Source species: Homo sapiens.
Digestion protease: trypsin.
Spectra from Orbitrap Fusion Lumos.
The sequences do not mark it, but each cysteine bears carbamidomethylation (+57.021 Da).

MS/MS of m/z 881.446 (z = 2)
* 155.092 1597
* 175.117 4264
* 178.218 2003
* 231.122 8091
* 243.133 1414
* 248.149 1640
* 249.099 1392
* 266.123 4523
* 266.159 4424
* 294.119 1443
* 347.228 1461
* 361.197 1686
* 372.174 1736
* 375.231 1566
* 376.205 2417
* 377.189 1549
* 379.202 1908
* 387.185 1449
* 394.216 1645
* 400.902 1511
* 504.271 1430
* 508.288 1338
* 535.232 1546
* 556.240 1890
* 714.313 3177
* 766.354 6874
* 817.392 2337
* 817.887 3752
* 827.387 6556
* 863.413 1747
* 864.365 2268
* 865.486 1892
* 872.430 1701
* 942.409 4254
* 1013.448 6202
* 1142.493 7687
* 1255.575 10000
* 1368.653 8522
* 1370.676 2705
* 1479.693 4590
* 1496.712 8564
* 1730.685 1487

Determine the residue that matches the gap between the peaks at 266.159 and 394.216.
That is a gap of 128.057, so it matches glutamine (Q) (residue mass 128.059).

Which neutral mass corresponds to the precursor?
1760.877 Da = 2 × (m/z − 1.00728).

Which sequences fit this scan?
#1 KHQLLEADISAHEDR - 0.99

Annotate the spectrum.
y1 = 175.117 | int LE = 243.133 | b2-H2O = 248.149 | int HQ = 266.123 | b2 = 266.159 | b3-H2O = 376.205 | b3-NH3 = 377.189 | int HQL = 379.202 | int ADIS = 387.185 | b3 = 394.216 | y4 = 556.240 | y6 = 714.313 | y14 2+ = 817.392 | y14 2+ M+1 = 817.887 | y7 = 827.387 | parent-H2O 2+ = 872.430 | y8 = 942.409 | y9 = 1013.448 | y10 = 1142.493 | y11 = 1255.575 | y12 = 1368.653 | y13-NH3 = 1479.693 | y13 = 1496.712